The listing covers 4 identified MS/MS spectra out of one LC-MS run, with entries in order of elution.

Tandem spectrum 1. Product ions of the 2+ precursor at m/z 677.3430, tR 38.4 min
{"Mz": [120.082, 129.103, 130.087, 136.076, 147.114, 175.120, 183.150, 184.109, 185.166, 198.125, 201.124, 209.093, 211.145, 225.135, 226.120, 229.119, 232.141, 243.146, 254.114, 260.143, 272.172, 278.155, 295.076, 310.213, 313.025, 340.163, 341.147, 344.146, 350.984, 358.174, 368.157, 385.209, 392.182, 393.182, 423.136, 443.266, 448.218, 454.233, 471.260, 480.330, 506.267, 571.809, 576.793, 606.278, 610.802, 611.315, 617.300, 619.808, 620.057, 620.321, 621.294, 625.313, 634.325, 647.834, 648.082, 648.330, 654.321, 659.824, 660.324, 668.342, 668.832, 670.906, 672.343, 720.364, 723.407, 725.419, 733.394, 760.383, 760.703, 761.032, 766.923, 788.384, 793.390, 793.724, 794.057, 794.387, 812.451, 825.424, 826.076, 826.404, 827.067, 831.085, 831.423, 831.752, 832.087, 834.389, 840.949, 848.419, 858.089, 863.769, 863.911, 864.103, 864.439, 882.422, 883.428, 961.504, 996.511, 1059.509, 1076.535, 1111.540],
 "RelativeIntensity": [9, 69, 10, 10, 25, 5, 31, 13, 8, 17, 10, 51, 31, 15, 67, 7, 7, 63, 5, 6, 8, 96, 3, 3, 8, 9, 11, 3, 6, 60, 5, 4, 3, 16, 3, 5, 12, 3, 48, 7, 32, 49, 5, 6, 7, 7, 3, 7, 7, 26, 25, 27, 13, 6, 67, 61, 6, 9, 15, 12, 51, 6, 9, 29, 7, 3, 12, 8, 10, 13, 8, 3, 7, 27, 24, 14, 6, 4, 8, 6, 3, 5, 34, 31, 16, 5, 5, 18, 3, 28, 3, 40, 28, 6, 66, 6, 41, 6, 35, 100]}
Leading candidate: NKDIYVDLDMK
Confidence: very strong, 99%
Mods: none
Residues whose order the peaks leave open: none
Annotation: 129.10 y1-H2O, 130.09 y1-NH3, 136.08 imm. Y, 147.11 y1, 201.12 int DI-CO, 225.14 b2-H2O, 226.12 b2-NH3, 229.12 int DI, 243.15 b2, 260.14 y2-H2O, 278.16 y2, 340.16 b3-H2O, 341.15 b3-NH3, 344.15 int DLD, 358.17 b3, 392.18 int DIY, 393.18 y3, 443.27 a4, 454.23 b4-NH3, 471.26 b4, 506.27 y4, 611.32 y10-H2O(2+), 617.30 b5-NH3, 620.32 y10(2+), 621.29 y5, 634.33 b5, 668.34 p-H2O(2+), 668.83 p-NH3(2+), 720.36 y6, 733.39 b6, 848.42 b7, 883.43 y7, 961.50 b8, 996.51 y8, 1059.51 b9-NH3, 1076.54 b9, 1111.54 y9

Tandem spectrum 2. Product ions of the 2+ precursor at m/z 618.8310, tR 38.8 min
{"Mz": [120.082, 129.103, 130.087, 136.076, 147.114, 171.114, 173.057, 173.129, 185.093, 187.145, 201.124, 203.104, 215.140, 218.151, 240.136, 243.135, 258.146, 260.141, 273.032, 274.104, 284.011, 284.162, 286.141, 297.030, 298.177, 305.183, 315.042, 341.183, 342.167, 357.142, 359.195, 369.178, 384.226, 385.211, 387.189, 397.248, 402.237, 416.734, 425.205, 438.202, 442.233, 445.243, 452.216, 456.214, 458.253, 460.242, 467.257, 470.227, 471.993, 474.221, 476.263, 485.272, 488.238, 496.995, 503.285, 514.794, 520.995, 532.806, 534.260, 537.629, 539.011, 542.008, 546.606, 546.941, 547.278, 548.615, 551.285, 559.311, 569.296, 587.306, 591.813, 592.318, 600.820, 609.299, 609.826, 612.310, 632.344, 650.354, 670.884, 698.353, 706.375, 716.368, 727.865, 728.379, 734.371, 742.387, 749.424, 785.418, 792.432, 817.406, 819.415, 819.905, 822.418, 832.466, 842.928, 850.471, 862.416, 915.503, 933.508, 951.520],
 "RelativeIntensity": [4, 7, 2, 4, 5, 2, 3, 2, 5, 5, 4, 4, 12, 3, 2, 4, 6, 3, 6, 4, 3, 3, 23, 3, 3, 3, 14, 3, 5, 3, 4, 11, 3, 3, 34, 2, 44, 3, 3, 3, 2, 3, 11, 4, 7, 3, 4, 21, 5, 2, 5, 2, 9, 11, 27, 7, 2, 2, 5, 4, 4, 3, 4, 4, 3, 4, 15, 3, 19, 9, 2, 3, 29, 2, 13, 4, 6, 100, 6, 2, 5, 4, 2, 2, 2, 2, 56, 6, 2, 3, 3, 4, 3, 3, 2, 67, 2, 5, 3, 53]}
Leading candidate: GDITTVFTPSAK
Confidence: very strong, 99%
Mods: none
Residues whose order the peaks leave open: G1-D2
Annotation: 120.08 imm. F, 129.10 y1-H2O, 130.09 y1-NH3, 147.11 y1, 173.06 b2, 185.09 int PS, 187.15 int IT-CO, 201.12 y2-NH3, 203.10 int TT, 215.14 int IT, 218.15 y2, 258.15 a3, 286.14 b3, 305.18 y3, 359.20 a4, 369.18 b4-H2O, 384.23 y4-H2O, 385.21 y4-NH3, 387.19 b4, 402.24 y4, 416.73 y8-H2O(2+), 445.24 int VFTP, 460.24 a5, 467.26 y9-H2O(2+), 470.23 b5-H2O, 476.26 y9(2+), 485.27 y5-H2O, 488.24 b5, 503.29 y5, 532.81 y10(2+), 559.31 a6, 569.30 b6-H2O, 587.31 b6, 609.83 p-H2O(2+), 632.34 y6-H2O, 650.35 y6, 716.37 b7-H2O, 734.37 b7, 749.42 y7, 817.41 b8-H2O, 832.47 y8-H2O, 850.47 y8, 933.51 y9-H2O, 951.52 y9

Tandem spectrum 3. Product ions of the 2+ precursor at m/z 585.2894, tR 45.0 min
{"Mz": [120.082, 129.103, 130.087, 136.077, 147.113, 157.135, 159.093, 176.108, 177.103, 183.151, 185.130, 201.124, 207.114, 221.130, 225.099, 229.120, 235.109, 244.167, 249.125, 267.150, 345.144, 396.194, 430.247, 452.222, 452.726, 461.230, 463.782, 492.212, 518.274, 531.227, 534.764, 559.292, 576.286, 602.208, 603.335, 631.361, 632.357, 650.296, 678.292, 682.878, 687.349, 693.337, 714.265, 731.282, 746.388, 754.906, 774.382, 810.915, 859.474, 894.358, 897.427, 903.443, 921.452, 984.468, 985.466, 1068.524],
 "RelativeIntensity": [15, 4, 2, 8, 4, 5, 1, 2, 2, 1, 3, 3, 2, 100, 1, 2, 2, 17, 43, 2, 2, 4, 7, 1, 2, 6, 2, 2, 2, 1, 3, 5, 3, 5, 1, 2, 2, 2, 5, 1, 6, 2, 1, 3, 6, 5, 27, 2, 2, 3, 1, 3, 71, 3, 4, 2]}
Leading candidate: TFFSQEWPK
Confidence: very strong, 99%
Mods: none
Residues whose order the peaks leave open: none
Annotation: 120.08 imm. F, 129.10 y1-H2O, 130.09 y1-NH3, 147.11 y1, 159.09 imm. W, 207.11 int FS-CO, 221.13 a2, 235.11 int FS, 244.17 y2, 249.13 b2, 345.14 int SQE, 396.19 b3, 430.25 y3, 452.22 y7-H2O(2+), 461.23 y7(2+), 492.21 int FSQE, 531.23 int SQEW, 534.76 y8(2+), 559.29 y4, 576.29 p-H2O(2+), 687.35 y5, 774.38 y6, 903.44 y7-H2O, 921.45 y7, 1068.52 y8

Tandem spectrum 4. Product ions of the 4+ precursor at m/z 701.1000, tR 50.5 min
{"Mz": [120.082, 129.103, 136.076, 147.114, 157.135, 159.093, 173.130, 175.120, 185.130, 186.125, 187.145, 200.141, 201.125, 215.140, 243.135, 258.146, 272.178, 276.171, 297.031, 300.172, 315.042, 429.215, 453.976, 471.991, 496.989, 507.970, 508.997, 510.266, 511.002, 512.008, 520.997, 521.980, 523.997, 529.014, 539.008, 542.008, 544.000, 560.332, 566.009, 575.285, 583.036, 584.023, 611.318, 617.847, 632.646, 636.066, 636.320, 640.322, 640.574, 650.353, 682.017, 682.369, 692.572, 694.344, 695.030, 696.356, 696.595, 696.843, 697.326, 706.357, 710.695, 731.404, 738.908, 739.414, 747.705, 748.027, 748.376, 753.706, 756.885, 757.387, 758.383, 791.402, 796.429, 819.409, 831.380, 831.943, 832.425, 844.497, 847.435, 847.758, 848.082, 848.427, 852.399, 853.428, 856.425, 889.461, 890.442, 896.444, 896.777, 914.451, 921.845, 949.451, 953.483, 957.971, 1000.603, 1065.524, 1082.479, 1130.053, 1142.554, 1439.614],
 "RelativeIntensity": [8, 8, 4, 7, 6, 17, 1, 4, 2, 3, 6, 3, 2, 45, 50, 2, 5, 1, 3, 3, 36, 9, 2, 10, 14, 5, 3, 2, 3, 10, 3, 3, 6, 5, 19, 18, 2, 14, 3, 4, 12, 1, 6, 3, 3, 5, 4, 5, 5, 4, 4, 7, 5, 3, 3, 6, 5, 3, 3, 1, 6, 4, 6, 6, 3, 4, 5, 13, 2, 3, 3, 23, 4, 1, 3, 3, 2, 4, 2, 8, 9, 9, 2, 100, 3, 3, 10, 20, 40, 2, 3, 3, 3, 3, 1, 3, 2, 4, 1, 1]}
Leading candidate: IEWLESHQDADIEDFKAKKKELE
Confidence: strong, 85%
Mods: none
Residues whose order the peaks leave open: L4-S6, Q8-D11, I12-K19, K20-E21, L22-E23
Annotation: 120.08 imm. F, 159.09 imm. W, 215.14 a2, 243.14 b2, 429.22 b3, 636.32 y16(3+), 640.57 y21(4+), 682.02 y17(3+), 696.60 p-H2O(4+), 696.84 p-NH3(4+), 739.41 y12(2+), 758.38 b6, 847.76 b21(3+), 896.78 y22(3+), 1142.55 b19(2+)

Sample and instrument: The origin of the sample is Homo sapiens. Fragmented by HCD.